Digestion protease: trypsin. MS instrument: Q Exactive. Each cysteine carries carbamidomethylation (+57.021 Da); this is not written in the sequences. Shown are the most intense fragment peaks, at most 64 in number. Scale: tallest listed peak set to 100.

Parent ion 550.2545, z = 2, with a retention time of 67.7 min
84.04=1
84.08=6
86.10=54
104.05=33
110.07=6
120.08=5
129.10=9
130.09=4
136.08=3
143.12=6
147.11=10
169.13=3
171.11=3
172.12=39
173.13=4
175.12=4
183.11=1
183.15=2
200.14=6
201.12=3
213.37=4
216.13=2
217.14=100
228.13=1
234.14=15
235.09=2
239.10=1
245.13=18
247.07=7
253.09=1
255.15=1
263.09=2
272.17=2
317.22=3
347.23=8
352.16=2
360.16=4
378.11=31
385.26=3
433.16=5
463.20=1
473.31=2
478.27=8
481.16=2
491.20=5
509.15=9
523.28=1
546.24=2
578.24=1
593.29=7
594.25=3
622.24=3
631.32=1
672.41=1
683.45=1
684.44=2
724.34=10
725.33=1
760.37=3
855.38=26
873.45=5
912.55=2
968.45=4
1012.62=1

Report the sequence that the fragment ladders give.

A precursor at m/z 550.2545 with charge 2+ means a neutral mass of 1098.494 Da.

Reading the y ions from the C-terminus, with water plus a proton (19.018) as the start:
y1 147.11: +128.09 = K
y2 234.14: +87.03 = S
y3 347.23: +113.09 = L/I
y4 478.27: +131.04 = M
y5 593.29: +115.02 = D
y6 724.34: +131.05 = M
y7 855.38: +131.04 = M
y8 968.45: +113.07 = L/I
The gap from the last y ion to the whole peptide (MH+) is 131.05, which corresponds to M

b ladder (N-terminus first), start = proton (1.007):
b2 245.13: +244.12 = maybe F + P, or L/I + M; order not shown
b? 622.24: +377.11 = a gap that this step does not resolve

Record: peptide MIMMDMISK, matched; mass 1098.495 Da, calculated. Note that the steps do not separate L from I.

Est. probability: 0.99
Marked peaks: y1 at 147.11; y2 at 234.14; y3 at 347.23; y4 at 478.27; y5 at 593.29; y6 at 724.34; y7 at 855.38; y8 at 968.45; b2 at 245.13; b5 at 622.24; y1-H2O at 129.10; y1-NH3 at 130.09; y2-H2O at 216.13; a2 at 217.14; a5 at 594.25; int(IS-CO) at 173.13; int(IS-H2O) at 183.11; int(IS) at 201.12; int(MM-CO) at 235.09; int(MD) at 247.07; int(MM) at 263.09; int(DMI) at 360.16; int(MMD) at 378.11; int(IMMD) at 491.20; int(MMDM) at 509.15; K-NH3 immonium at 84.08; L/I immonium at 86.10; M immonium at 104.05